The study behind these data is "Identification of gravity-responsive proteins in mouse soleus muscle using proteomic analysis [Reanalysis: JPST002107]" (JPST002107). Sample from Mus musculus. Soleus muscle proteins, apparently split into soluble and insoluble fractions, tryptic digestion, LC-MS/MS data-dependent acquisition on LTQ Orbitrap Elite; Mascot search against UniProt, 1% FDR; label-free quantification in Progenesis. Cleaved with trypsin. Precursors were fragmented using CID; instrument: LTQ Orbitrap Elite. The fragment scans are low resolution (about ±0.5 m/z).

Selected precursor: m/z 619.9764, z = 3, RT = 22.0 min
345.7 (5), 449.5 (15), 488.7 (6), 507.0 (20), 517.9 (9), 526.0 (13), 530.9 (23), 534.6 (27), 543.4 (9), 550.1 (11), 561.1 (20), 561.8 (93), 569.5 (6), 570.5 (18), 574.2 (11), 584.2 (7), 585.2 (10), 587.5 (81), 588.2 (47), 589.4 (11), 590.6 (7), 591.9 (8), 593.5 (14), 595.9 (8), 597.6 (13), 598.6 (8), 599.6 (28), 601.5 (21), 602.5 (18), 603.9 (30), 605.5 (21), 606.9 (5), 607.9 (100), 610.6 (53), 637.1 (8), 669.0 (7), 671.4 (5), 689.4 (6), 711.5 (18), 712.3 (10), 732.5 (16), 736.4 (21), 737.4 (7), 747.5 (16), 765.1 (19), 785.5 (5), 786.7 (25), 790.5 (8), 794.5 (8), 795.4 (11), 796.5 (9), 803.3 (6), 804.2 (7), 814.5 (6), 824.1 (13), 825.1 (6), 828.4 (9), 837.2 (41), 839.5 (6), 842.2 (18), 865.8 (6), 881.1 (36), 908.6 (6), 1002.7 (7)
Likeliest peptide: unidentified
Observed mass: 1856.907 Da